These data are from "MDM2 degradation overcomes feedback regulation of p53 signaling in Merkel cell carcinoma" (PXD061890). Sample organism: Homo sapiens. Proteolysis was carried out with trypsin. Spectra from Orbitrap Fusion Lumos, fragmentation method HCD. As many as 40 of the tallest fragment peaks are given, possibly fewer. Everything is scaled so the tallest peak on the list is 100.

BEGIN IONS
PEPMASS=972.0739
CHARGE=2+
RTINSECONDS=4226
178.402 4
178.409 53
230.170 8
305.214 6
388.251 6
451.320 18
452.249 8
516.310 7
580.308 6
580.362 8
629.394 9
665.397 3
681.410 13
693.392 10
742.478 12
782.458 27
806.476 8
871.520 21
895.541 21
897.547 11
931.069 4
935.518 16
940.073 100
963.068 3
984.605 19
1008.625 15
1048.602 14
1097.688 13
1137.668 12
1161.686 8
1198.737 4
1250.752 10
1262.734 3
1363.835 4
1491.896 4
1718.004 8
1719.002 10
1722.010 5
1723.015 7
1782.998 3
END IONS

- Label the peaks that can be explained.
  451.320 -> y1 | 580.362 -> y2 | 681.410 -> y3 | 782.458 -> y4 | 895.541 -> y5 | 1008.625 -> y6 | 1137.668 -> y7 | 1250.752 -> y8 | 1363.835 -> y9 | 1491.896 -> y10 | 452.249 -> b1 | 580.308 -> b2 | 693.392 -> b3 | 806.476 -> b4 | 935.518 -> b5 | 1048.602 -> b6 | 1161.686 -> b7 | 1262.734 -> b8 | 516.310 -> b2-CH4SO | 629.394 -> b3-CH4SO | 742.478 -> b4-CH4SO | 871.520 -> b5-CH4SO | 984.605 -> b6-CH4SO | 1097.688 -> b7-CH4SO | 1198.737 -> b8-CH4SO | 665.397 -> a3 | 940.073 -> prec-CH4SO++ | 963.068 -> prec-H2O++ | 305.214 -> whole tag

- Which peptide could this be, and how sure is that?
  (tmtpro)-M(ox)QLLEIITTEK(tmtpro) - 0.99